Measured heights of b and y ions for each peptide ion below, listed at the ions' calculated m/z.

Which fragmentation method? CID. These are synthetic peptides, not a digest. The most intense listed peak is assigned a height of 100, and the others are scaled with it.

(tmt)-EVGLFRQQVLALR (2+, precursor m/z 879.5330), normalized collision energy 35
288.203  1 y2+
359.240  10 y3+
458.281  5 b2+
472.324  2 y4+
515.303  3 b3+
530.311  2 b7++
571.393  2 y5+
594.340  4 b8++
628.387  7 b4+
643.875  6 b9++
650.896  3 y11++
699.451  4 y6+
700.430  100 y12++
735.935  36 b11++
775.455  6 b5+
792.477  28 b12++
827.510  10 y7+
931.556  5 b6+
983.611  1 y8+
1059.615  3 b7+
1130.679  1 y9+
1187.673  2 b8+
1243.763  1 y10+
1286.742  2 b9+
1300.785  1 y11+
1399.853  5 y12+
1470.863  4 b11+
1583.947  20 b12+

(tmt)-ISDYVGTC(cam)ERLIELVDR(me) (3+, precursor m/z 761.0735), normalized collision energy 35
304.162  2 y2+
343.254  4 b1+
430.286  3 b2+
514.317  10 y8++
516.314  12 y4+
545.313  35 b3+
578.838  3 y9++
645.357  6 y5+
658.853  1 y10++
705.848  10 b10++
708.377  11 b4+
709.377  5 y11++
737.888  4 y12++
807.445  9 b5+
818.932  8 b12++
864.466  4 b6+
868.954  73 y14++
871.525  11 y7+
883.453  32 b13++
926.467  3 y15++
939.995  16 b14++
965.514  4 b7+
969.983  25 y16++
989.529  16 b15++
1027.626  4 y8+
1047.043  100 b16++
1125.545  1 b8+
1254.587  4 b9+

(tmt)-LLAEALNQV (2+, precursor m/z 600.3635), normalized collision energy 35
246.145  9 y2+
343.254  20 b1+
360.188  23 y3+
456.338  17 b2+
473.272  8 y4+
527.375  18 b3+
544.309  14 y5+
656.418  30 b4+
673.352  6 y6+
727.455  50 b5+
744.389  3 y7+
840.539  100 b6+
857.473  2 y8+
954.582  33 b7+

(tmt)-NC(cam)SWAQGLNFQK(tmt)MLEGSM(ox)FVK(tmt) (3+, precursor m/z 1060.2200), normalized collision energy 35
376.276  33 y1+
622.413  11 y3+
777.355  11 b4+
848.392  22 b5+
913.501  22 y6+
946.996  67 b12++
960.030  11 y12++
976.451  33 b6+
1012.516  56 b13++
1017.052  22 y13++
1033.472  89 b7+
1042.544  33 y7+
1069.058  33 b14++
1133.579  100 b15++
1146.556  22 b8+
1162.090  11 b16++
1201.652  11 y17++
1205.606  22 b17++
1286.669  11 y9+
1402.192  11 b20++
1407.668  11 b10+

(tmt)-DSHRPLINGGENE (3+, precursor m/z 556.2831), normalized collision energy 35
262.103  5 y2+
345.197  4 b1+
363.198  10 b4++
468.267  5 b6++
505.189  2 y5+
524.809  20 b7++
549.781  1 y10++
581.830  16 b8++
610.341  7 b9++
619.232  3 y6+
638.852  10 b10++
661.826  3 y12++
703.373  100 b11++
760.394  81 b12++
942.453  1 y9+

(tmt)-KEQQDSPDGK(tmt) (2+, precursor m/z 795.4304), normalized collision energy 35
358.265  1 b1+
376.276  24 y1+
487.308  22 b2+
488.251  2 y7++
607.796  3 b9++
615.366  5 b3+
616.801  59 y9++
732.409  4 y5+
743.425  1 b4+
975.494  100 y7+
1103.553  2 y8+
1214.585  6 b9+
1232.596  14 y9+

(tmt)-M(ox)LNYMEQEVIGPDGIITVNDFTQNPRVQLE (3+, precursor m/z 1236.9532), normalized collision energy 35
377.206  2 b1+
389.203  1 y3+
488.271  1 y4+
490.290  2 b2+
542.791  2 y9++
604.333  3 b3+
616.325  1 y10++
644.373  4 y5+
673.839  1 y11++
730.860  2 y12++
741.425  55 y6+
767.396  7 b4+
780.394  4 y13++
830.918  6 y14++
855.468  38 y7+
887.460  7 y15++
898.436  5 b5+
944.002  4 y16++
972.513  6 y17++
983.527  12 y8+
1027.479  11 b6+
1030.026  4 y18++
1078.553  14 y19++
1084.575  17 y9+
1107.063  47 y20++
1155.538  13 b7+
1163.605  32 y21++
1213.140  10 y22++
1277.661  3 y23++
1284.580  9 b8+
1341.690  9 y24++
1346.670  8 y11+
1383.649  27 b9+
1460.713  34 y12+
1471.732  4 y26++
1496.733  100 b10+
1553.754  21 b11+
1559.781  8 y13+
1610.285  2 y28++
1611.294  4 b26++
1650.807  1 b12+
1660.829  31 y14+
1724.858  2 b28++
1765.834  3 b13+
1773.913  5 y15+
1822.855  2 b14+
1935.939  4 b15+

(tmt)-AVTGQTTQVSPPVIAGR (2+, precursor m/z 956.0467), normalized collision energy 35
301.207  14 b1+
303.178  4 y3+
400.276  24 b2+
416.262  9 y4+
501.323  16 b3+
515.330  2 y5+
558.345  11 b4+
612.383  8 y6+
613.349  2 y12++
686.403  28 b5+
709.436  100 y7+
756.412  1 y15++
787.451  21 b6+
796.468  78 y8+
805.947  2 y16++
888.499  16 b7+
895.536  30 y9+
1016.557  39 b8+
1023.595  18 y10+
1115.626  60 b9+
1124.642  29 y11+
1202.658  79 b10+
1225.690  32 y12+
1299.711  2 b11+
1353.749  9 y13+
1410.770  33 y14+
1495.832  10 b13+
1511.818  45 y15+
1608.916  8 b14+
1610.886  20 y16+
1679.953  5 b15+
1736.974  7 b16+

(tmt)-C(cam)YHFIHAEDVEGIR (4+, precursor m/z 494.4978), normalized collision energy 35
175.119  3 y1+
288.203  2 y2+
345.224  23 y3+
363.183  8 b6+++
386.862  8 b7+++
409.206  1 y7++
419.199  2 b4++
429.876  14 b8+++
444.725  3 y8++
468.219  100 b9+++
474.267  32 y4+
475.741  14 b5++
501.241  3 b10+++
513.254  3 y9++
529.263  2 y13+++
544.271  40 b6++
553.264  2 b2+
563.263  3 b12+++
569.796  1 y10++
573.336  9 y5+
579.789  5 b7++
643.330  7 y11++
644.311  11 b8++
688.362  19 y6+
690.323  3 b3+
701.824  48 b9++
711.860  1 y12++
751.358  13 b10++
817.405  4 y7+
844.390  2 b12++
950.476  3 b5+

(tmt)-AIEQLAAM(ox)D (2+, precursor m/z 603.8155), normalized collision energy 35
281.080  49 y2+
352.117  54 y3+
414.291  8 b2+
423.154  30 y4+
536.238  16 y5+
543.334  11 b3+
664.297  5 y6+
671.393  16 b4+
784.477  51 b5+
793.340  5 y7+
855.514  100 b6+
926.551  97 b7+

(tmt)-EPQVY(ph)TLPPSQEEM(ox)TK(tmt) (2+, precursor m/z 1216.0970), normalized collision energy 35
359.213  9 b1+
376.276  4 y1+
477.323  2 y2+
584.324  7 b3+
624.359  3 y3+
646.324  1 y9++
683.393  8 b4+
702.866  1 y10++
753.401  4 y4+
882.444  4 y5+
926.422  6 b5+
988.468  2 y14++
1010.503  7 y6+
1027.470  10 b6+
1036.994  11 y15++
1097.535  12 y7+
1140.554  84 b7+
1194.587  7 y8+
1237.607  3 b8+
1291.640  100 y9+
1404.724  6 y10+
1505.772  3 y11+
1549.750  1 b11+
1678.793  3 b12+
1748.802  3 y12+
1807.835  2 b13+
1847.870  2 y13+
1954.871  1 b14+
1975.928  3 y14+

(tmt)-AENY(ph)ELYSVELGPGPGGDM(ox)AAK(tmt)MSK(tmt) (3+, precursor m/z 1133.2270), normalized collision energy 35
376.276  21 y1+
430.250  12 b2+
463.308  12 y2+
476.307  3 y4++
544.293  10 b3+
547.344  8 y6++
594.348  8 y3+
620.862  24 y7++
678.375  6 y8++
706.886  9 y9++
735.396  3 y10++
783.923  20 y11++
787.323  12 b4+
812.434  21 y12++
860.960  72 y13++
889.471  100 y14++
916.365  35 b5+
946.013  53 y15++
951.606  20 y4+
1010.534  30 y16++
1022.643  19 y5+
1029.449  74 b6+
1060.068  28 y17++
1093.680  41 y6+
1103.584  45 y18++
1185.116  9 y19++
1192.512  55 b7+
1240.716  14 y7+
1241.658  12 y20++
1279.545  9 b8+
1306.179  9 y21++
1355.743  6 y8+
1378.613  8 b9+
1402.666  6 b22++
1412.764  8 y9+
1427.694  13 y22++
1468.187  5 b23++
1469.786  5 y10+
1484.716  9 y23++
1507.656  47 b10+
1511.703  12 b24++
1549.237  7 y24++
1566.838  14 y11+
1620.740  50 b11+
1623.860  12 y12+
1677.761  31 b12+
1720.913  12 y13+
1774.814  3 b13+
1777.934  12 y14+
1831.835  7 b14+
1891.018  7 y15+
1985.910  1 b16+

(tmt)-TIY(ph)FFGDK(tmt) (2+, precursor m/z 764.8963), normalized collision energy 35
331.218  13 b1+
376.276  100 y1+
444.302  6 b2+
491.303  11 y2+
548.324  25 y3+
687.332  17 b3+
695.393  14 y4+
834.400  5 b4+
842.461  16 y5+
981.468  13 b5+
1038.490  7 b6+
1085.491  21 y6+
1153.517  82 b7+
1198.575  18 y7+